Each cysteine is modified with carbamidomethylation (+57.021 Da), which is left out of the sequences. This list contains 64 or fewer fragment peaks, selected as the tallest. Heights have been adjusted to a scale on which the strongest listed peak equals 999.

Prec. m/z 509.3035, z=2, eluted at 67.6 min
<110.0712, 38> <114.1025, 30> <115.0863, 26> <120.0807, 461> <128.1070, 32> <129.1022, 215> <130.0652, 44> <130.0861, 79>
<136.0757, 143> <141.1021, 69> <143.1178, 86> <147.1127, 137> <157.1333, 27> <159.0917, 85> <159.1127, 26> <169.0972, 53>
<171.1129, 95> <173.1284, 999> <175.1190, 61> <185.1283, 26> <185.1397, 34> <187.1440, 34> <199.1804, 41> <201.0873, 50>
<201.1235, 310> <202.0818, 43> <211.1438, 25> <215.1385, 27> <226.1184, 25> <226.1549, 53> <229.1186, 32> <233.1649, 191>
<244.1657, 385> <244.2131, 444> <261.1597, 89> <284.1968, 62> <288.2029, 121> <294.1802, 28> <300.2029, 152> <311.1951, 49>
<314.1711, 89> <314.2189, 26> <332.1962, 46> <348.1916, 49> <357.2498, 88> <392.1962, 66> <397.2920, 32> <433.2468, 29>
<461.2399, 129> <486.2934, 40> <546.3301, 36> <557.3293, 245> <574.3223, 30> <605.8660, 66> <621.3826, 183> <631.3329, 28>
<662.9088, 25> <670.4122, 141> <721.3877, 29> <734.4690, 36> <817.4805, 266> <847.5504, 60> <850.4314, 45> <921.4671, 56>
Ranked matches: {"SIFIAELPK": "high"}
Modifications: none
Calculated monoisotopic mass: 1016.5906 Da
Error: +1.8 ppm
Share of listed intensity explained: 61%
Backbone bonds with an ion: 7 of 8
Species: Entamoeba histolytica
Neutral mass: 1016.592 Da
Matched peaks:
<110.0712, 38> [none] <114.1025, 30> [none] <115.0863, 26> [none] <120.0807, 461> [imm F] <128.1070, 32> [none] <129.1022, 215> [y1-H2O] <130.0652, 44> [none] <130.0861, 79> [y1-NH3]
<136.0757, 143> [none] <141.1021, 69> [none] <143.1178, 86> [none] <147.1127, 137> [y1] <157.1333, 27> [internal IA-CO] <159.0917, 85> [none] <159.1127, 26> [none] <169.0972, 53> [none]
<171.1129, 95> [none] <173.1284, 999> [a2] <175.1190, 61> [none] <185.1283, 26> [internal IA] <185.1397, 34> [none] <187.1440, 34> [none] <199.1804, 41> [none] <201.0873, 50> [internal AE]
<201.1235, 310> [b2] <202.0818, 43> [none] <211.1438, 25> [internal LP] <215.1385, 27> [none] <226.1184, 25> [none] <226.1549, 53> [y2-H2O] <229.1186, 32> [none] <233.1649, 191> [internal IF-CO]
<244.1657, 385> [y2] <244.2131, 444> [none] <261.1597, 89> [internal IF] <284.1968, 62> [none] <288.2029, 121> [none] <294.1802, 28> [none] <300.2029, 152> [none] <311.1951, 49> [none]
<314.1711, 89> [internal IAE] <314.2189, 26> [none] <332.1962, 46> [internal FIA] <348.1916, 49> [b3] <357.2498, 88> [y3] <392.1962, 66> [none] <397.2920, 32> [none] <433.2468, 29> [none]
<461.2399, 129> [internal FIAE] <486.2934, 40> [y4] <546.3301, 36> [none] <557.3293, 245> [y5] <574.3223, 30> [none] <605.8660, 66> [none] <621.3826, 183> [none] <631.3329, 28> [none]
<662.9088, 25> [none] <670.4122, 141> [y6] <721.3877, 29> [none] <734.4690, 36> [none] <817.4805, 266> [y7] <847.5504, 60> [none] <850.4314, 45> [none] <921.4671, 56> [none]

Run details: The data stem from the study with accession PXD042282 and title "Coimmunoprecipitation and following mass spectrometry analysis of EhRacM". The origin of the sample is Entamoeba histolytica HM-1:IMSS. Conditions of this sample: strain: HM-1:IMSS; material: trophozoites; genotype: empty vector (pEhEx-HA mock); treatment: DSP crosslinking; medium: BIS medium; extract: anti-HA co-immunoprecipitation eluate. enzyme=trypsin. The measurements were made on Orbitrap Fusion Lumos.